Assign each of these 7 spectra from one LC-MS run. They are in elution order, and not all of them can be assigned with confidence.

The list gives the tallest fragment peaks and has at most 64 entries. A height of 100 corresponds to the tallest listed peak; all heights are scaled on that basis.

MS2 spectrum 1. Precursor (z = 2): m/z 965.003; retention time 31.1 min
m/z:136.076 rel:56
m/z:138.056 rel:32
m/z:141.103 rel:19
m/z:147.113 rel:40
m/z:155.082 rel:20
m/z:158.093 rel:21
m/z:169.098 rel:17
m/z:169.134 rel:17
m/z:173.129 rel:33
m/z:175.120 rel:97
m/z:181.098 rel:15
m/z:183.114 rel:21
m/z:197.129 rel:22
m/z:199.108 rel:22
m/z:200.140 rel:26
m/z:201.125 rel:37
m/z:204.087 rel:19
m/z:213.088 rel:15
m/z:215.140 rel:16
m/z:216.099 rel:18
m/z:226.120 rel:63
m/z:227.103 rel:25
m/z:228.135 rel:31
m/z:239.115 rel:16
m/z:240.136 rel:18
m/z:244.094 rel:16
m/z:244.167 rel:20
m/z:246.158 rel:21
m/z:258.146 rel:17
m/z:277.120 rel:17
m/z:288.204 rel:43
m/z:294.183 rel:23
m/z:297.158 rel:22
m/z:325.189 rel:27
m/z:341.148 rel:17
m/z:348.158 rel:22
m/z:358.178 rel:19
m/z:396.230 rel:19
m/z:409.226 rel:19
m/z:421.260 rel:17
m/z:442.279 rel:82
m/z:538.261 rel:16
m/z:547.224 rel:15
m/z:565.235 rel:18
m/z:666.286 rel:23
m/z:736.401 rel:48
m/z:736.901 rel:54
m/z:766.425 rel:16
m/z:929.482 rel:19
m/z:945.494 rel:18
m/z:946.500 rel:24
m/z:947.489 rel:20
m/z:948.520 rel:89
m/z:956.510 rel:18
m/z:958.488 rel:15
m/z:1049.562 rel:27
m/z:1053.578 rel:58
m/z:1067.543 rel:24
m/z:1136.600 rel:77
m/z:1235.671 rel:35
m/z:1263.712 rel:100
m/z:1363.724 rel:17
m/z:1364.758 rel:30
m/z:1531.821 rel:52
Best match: SPQDHTPLPGITAGDIGPR
Probability correct: 90%
Fragment annotation:
y1-NH3 158.093
y1 175.120
int(AGD) 244.094
int(PQD) 341.148
y4 442.279
b5-H2O 547.224
b5 565.235
b6 666.286
y11 1053.578
y13 1263.712
y14 1364.758

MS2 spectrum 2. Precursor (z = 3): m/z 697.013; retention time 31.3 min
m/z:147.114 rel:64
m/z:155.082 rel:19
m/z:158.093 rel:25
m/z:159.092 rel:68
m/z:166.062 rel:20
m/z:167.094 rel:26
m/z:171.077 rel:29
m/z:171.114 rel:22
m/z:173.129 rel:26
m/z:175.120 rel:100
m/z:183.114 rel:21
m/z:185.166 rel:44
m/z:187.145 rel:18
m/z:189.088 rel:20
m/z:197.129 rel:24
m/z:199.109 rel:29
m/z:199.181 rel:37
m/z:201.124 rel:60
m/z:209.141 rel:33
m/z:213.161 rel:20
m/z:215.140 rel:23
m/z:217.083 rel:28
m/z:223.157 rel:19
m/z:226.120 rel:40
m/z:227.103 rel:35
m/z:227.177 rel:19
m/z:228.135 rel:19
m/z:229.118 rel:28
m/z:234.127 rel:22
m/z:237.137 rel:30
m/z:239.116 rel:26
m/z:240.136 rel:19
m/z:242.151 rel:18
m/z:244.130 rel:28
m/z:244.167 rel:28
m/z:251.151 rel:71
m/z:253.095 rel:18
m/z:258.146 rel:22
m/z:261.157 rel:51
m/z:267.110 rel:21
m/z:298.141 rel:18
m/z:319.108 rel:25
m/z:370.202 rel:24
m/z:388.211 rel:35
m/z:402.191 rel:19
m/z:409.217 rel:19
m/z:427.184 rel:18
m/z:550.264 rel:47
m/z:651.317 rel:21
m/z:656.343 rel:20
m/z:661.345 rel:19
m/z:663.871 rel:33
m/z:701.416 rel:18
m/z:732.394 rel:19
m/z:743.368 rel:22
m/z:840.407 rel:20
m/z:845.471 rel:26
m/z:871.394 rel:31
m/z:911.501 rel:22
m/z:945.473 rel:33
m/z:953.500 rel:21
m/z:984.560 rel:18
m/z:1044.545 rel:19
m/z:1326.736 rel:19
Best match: TDC[Carbamidomethyl]SAVEPEAEKAVDLINK
Probability correct: 90%
Fragment annotation:
y1 147.114
a2 189.088
b2 217.083
y2-NH3 244.130
y4++ 244.167
y2 261.157
y12++ 663.871
y6 701.416
y12 1326.736
Likely also present: LHHVSSLAWLDEHTLVTTSHDASVK (4+), giving b2 251.151, b3 388.211, y6 656.343, b6 661.345, y7 743.368, b8 845.471, y9 945.473

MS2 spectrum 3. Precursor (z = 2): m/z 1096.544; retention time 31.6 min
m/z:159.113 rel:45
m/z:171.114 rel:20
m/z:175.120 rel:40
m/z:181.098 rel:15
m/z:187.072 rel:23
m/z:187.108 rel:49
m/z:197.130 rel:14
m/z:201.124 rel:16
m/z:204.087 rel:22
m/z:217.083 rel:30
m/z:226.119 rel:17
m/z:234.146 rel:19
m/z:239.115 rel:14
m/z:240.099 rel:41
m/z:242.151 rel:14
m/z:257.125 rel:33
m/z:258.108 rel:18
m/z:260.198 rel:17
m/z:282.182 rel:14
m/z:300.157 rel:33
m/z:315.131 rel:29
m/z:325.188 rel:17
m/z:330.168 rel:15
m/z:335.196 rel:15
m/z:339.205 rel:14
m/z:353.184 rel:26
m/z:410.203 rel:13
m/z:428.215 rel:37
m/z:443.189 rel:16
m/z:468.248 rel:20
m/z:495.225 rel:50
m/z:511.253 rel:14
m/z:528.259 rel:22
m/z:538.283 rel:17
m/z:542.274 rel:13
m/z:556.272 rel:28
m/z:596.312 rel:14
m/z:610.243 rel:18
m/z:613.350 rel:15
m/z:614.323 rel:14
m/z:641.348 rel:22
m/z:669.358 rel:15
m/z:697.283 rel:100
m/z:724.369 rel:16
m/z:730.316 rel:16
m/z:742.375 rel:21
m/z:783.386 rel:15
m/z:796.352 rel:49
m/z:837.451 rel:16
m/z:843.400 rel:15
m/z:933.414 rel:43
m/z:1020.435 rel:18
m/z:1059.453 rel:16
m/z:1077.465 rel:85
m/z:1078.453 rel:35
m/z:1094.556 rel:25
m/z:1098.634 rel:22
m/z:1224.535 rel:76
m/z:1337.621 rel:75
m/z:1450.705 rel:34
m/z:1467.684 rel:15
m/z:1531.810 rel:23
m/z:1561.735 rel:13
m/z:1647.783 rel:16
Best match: SVLGEQQILFGSHVSDC[Carbamidomethyl]TSK
Probability correct: 99%
Fragment annotation:
a2 159.113
int(LG) 171.114
int(GE) 187.072
b2 187.108
y2 234.146
int(EQ-H2O) 240.099
int(QI) 242.151
int(QQ) 257.125
int(EQ) 258.108
b3-H2O 282.182
int(LGE) 300.157
int(GEQ) 315.131
y3 335.196
b4-H2O 339.205
int(LGEQ) 428.215
int(GEQQ) 443.189
b5-H2O 468.248
y4 495.225
b6-H2O 596.312
b6 614.323
y6 697.283
b7-H2O 724.369
b7 742.375
y7 796.352
b8-H2O 837.451
y8 933.414
y10-H2O 1059.453
y10 1077.465
y11 1224.535
y12 1337.621
y13 1450.705
y14-NH3 1561.735

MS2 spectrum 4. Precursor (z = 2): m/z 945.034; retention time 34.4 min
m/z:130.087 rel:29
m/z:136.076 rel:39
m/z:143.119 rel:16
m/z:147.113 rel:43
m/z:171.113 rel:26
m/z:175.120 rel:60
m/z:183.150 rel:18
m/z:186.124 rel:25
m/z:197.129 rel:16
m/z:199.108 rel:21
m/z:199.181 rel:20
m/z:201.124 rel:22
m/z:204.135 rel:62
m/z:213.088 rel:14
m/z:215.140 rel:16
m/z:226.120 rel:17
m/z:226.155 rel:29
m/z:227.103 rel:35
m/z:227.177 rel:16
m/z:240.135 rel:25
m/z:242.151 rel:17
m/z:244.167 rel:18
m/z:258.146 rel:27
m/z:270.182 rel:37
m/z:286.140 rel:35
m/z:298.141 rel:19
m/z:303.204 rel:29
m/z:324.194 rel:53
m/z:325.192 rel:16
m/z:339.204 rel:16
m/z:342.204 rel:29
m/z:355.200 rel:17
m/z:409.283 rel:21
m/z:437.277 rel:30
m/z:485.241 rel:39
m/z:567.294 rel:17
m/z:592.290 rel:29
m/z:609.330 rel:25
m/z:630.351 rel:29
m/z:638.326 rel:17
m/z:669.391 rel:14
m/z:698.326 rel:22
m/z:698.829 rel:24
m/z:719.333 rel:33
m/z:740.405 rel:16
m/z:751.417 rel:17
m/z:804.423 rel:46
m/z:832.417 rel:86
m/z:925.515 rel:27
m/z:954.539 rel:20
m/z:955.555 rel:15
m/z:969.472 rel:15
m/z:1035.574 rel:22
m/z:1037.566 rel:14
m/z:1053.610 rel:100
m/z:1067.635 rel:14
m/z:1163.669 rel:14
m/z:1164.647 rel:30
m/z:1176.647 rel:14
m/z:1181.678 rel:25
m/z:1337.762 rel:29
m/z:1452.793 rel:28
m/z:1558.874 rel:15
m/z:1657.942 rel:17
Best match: [Gln->pyro-Glu]-QVLLDGVQPSRPEALVGK
Probability correct: 99%
Fragment annotation:
y1-NH3 130.087
y1 147.113
y2-H2O 186.124
y2 204.135
int(LVG) 270.182
int(LDG) 286.140
int(PEA) 298.141
y3 303.204
b3 324.194
int(LLD) 342.204
a4 409.283
b4 437.277
int(PSRPE) 567.294
b6 609.330
int(PSRPEA) 638.326
y13++ 669.391
y10 1053.610
y11-H2O 1163.669
y11-NH3 1164.647
b11 1176.647
y11 1181.678
y13 1337.762
y14 1452.793

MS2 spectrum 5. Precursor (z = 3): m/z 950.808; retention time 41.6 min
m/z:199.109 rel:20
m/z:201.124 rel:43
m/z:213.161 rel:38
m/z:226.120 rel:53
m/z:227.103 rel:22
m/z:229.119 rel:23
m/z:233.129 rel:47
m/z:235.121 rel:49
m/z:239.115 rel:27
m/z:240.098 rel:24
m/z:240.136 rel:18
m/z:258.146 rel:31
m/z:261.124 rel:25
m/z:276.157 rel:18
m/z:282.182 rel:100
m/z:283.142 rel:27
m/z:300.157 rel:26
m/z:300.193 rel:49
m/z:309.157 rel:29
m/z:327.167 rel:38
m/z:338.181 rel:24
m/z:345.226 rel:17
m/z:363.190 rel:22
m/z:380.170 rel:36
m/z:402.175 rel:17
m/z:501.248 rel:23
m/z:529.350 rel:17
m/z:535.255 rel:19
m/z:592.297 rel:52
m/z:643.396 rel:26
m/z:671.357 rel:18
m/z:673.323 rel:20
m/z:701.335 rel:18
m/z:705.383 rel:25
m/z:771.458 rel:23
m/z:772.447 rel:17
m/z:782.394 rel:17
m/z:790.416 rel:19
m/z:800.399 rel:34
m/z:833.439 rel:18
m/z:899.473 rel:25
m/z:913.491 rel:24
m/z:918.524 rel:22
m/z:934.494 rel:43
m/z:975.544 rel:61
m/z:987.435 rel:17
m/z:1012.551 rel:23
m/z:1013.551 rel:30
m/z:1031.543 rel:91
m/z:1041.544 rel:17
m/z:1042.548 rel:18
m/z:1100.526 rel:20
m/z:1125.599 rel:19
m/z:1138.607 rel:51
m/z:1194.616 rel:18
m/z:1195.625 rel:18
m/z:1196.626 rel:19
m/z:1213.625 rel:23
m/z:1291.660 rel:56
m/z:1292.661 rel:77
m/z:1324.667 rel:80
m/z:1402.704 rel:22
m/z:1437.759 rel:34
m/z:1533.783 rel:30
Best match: LGPQATWTELPWAHEDIDAALC[Carbamidomethyl]VEK
Probability correct: 60%
Next best: something unlisted (prob. 40%)
Fragment annotation:
y2-H2O 258.146
y2 276.157
y9-NH3++ 501.248
y4 535.255
y7 790.416
b11 1194.616
b11 isotope 1195.625
b11 2nd isotope 1196.626

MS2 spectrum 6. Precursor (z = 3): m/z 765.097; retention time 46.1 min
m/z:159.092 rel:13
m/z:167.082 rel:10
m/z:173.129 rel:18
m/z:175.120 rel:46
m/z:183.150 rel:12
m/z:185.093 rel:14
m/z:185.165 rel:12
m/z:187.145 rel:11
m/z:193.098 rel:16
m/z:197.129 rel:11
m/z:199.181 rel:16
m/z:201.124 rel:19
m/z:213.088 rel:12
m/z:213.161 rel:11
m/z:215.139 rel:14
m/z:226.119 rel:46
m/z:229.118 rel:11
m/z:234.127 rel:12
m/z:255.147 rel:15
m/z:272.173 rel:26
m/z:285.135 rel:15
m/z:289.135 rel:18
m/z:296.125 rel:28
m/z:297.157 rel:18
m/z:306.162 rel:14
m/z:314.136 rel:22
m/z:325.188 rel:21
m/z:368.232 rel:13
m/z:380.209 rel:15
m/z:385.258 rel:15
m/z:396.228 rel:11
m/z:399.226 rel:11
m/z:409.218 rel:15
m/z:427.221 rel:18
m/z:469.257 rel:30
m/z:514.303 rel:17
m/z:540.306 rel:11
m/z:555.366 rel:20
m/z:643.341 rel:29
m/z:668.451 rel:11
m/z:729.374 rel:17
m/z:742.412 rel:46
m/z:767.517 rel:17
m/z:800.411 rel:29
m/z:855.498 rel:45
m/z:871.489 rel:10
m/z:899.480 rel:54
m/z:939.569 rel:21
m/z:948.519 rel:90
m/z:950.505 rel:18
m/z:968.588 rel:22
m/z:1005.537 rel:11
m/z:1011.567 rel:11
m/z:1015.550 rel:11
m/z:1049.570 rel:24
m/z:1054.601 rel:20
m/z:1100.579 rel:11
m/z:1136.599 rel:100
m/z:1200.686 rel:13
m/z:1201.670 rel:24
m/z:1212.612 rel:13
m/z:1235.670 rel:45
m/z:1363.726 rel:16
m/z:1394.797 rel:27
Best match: HFLAPYAVPSELLLVEEIPR
Probability correct: 99%
Fragment annotation:
int(PS-H2O) 167.082
y1 175.120
int(PS) 185.093
int(LV-CO) 185.165
int(VP) 197.129
int(VE-CO) 201.124
int(LV) 213.161
int(VE) 229.118
y2-NH3 255.147
y2 272.173
b2 285.135
int(PSE-H2O) 296.125
int(PSE) 314.136
y3-NH3 368.232
b3-H2O 380.209
y3 385.258
int(PSEL) 427.221
b4 469.257
y4 514.303
int(PSELL) 540.306
y5 643.341
b6 729.374
y6 742.412
b7 800.411
y7 855.498
a8 871.489
b8 899.480
y17++ 948.519
y8 968.588
b18++ 1011.567
b11 1212.612
y12 1394.797

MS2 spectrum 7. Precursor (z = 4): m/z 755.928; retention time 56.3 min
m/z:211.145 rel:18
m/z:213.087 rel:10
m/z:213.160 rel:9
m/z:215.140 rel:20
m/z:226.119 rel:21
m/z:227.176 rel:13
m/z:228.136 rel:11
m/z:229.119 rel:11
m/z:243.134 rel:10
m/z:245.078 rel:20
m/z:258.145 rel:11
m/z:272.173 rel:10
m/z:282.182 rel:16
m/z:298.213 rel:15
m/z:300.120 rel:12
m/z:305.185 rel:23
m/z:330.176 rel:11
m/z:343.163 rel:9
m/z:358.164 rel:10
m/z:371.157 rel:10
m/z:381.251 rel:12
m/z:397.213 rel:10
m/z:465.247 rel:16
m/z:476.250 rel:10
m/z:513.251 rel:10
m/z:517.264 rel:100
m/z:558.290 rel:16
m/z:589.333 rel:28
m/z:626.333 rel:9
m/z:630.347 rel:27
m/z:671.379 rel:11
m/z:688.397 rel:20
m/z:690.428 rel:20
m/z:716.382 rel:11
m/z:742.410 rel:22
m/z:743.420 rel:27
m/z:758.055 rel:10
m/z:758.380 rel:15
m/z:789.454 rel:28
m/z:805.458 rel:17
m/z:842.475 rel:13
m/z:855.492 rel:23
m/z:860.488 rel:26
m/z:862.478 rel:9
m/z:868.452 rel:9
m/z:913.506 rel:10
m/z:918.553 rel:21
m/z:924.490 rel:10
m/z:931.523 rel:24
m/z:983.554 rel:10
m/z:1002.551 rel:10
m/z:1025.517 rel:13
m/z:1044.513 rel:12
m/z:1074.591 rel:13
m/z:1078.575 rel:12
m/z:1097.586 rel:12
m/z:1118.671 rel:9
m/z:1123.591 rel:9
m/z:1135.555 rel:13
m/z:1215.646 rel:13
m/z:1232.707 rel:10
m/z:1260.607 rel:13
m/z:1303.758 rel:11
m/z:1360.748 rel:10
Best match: AIISNKDILATNGVIHFIDELLIPDSAK
Probability correct: 90%
Fragment annotation:
b3 298.213
int(PDS) 300.120
y3 305.185
int(SNK) 330.176
int(IDE) 358.164
int(PDSA) 371.157
int(HFID) 513.251
y5 517.264
y6 630.347
b7 742.410
y7 743.420
b8 855.492
b20-NH3++ 1074.591
y12 1360.748

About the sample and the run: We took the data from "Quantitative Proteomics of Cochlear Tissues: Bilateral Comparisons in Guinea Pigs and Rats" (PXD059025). Species in the dataset: Rattus norvegicus and Cavia porcellus. Sample conditions: run type: fraction series; material: cochlea (whole tissue); health: healthy; extract: SDS-PAGE in-gel trypsin digest; fraction: gel slice 4. The protein sample was treated with trypsin for digestion. Spectra from Q Exactive, fragmentation method HCD.